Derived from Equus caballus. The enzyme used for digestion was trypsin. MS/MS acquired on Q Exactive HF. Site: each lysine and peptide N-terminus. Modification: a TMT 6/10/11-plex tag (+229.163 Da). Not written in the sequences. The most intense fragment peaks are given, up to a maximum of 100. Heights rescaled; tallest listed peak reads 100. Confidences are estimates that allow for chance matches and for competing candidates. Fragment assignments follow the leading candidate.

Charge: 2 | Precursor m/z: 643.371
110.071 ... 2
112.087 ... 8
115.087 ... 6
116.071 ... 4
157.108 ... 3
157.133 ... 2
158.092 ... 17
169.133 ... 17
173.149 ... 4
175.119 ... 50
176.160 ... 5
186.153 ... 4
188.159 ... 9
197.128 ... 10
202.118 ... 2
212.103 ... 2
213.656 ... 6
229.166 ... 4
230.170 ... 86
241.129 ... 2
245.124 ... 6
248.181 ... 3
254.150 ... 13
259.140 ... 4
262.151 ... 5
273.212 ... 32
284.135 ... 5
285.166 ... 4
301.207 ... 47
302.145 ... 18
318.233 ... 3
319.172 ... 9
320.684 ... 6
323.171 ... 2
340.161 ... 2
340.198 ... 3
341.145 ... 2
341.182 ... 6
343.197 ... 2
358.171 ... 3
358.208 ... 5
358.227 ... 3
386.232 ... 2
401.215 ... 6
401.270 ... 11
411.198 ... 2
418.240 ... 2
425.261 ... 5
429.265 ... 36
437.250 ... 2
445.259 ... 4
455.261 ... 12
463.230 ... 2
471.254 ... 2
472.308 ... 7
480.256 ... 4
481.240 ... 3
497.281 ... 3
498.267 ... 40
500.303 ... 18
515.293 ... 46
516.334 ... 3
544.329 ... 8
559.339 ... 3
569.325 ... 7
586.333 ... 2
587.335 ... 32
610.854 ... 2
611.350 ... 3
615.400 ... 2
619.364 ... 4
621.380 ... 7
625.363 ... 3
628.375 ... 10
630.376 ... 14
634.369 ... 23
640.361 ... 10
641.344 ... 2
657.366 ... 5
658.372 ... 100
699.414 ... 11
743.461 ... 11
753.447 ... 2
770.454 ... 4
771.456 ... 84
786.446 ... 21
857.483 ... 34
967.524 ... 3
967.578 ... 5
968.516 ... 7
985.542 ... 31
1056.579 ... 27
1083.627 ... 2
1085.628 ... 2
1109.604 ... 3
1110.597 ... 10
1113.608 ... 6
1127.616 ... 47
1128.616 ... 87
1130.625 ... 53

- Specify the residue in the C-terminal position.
  Residue: arginine (R).

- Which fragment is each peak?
  y1+ = 175.119, y2+ = 262.151, y3+ = 319.172, y4+ = 418.240, y5+ = 515.293, y6+ = 628.375, y7+ = 699.414, y8+ = 786.446, y9+ = 857.483, y10+ = 985.542, b1+ = 301.207, b2+ = 429.265, b3+ = 500.303, b4+ = 587.335, b5+ = 658.372, b6+ = 771.456, b8+ = 967.578, y1-H2O+ = 157.108, y1-NH3+ = 158.092, y2-NH3+ = 245.124, y3-NH3+ = 302.145, y4-NH3+ = 401.215, y5-H2O+ = 497.281, y5-NH3+ = 498.267, y6-NH3+ = 611.350, y10-H2O+ = 967.524, y10-NH3+ = 968.516, b4-H2O+ = 569.325, b5-H2O+ = 640.361, b5-NH3+ = 641.344, b6-H2O+ = 753.447, a1+ = 273.212, a2+ = 401.270, a3+ = 472.308, a4+ = 559.339, a5+ = 630.376, a6+ = 743.461, parent-H2O++ = 634.369, internal-PV-CO = 169.133, internal-PV = 197.128, internal-PVG = 254.150, internal-PVGS = 341.182, internal-ASAI = 343.197, internal-QASA = 358.171, imm. R-NH3 = 112.087, whole tag = 230.170

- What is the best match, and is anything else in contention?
  AQASAIPVGSR
How sure: 99%

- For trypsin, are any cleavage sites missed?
  None.